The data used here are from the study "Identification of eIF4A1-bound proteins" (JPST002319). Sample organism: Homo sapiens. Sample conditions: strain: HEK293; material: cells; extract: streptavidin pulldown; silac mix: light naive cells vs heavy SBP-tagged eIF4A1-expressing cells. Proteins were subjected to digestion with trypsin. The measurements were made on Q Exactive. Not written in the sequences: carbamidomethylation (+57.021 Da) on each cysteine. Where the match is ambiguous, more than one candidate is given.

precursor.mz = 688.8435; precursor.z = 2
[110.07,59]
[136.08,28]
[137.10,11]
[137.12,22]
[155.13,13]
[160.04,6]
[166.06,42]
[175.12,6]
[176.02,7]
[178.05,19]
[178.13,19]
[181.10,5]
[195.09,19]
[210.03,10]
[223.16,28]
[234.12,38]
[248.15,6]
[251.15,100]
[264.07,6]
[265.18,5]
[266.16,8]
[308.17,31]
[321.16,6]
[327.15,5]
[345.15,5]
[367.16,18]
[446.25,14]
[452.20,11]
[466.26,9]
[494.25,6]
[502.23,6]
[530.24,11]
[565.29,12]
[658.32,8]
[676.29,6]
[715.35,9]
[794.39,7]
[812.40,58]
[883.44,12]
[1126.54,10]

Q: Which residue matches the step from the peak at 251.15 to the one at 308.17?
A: The spacing of 57.02 matches glycine (G), whose residue mass is 57.02.

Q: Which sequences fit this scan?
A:
- LHGWAPGPDYQK(+8), 99%

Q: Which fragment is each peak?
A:
110.07  imm(H)
136.08  imm(Y)
137.12  y1-H2O+
155.13  y1+
195.09  HG internal
223.16  a2+
251.15  b2+
265.18  y2-H2O+
266.16  y2-NH3+
308.17  b3+
367.16  PGPD internal
446.25  y3+
452.20  HGWA internal
466.26  a4+
494.25  b4+
565.29  b5+
715.35  y6+
794.39  y7-H2O+
812.40  y7+
883.44  y8+
1126.54  y10+

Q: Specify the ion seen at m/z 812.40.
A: At m/z 812.40 the ion is y7+, which denotes the last 7 residues (PGPDYQK), charge 1+.

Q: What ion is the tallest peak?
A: The signal at m/z 251.15 is annotated b2+: the first 2 residues (LH), charge 1+.

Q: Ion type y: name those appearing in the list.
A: y1, y3, y6, y7, y8 and y10.

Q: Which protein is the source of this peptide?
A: Protein PRRC2B (PRRC2B, Q5JSZ5), residues 458 to 469.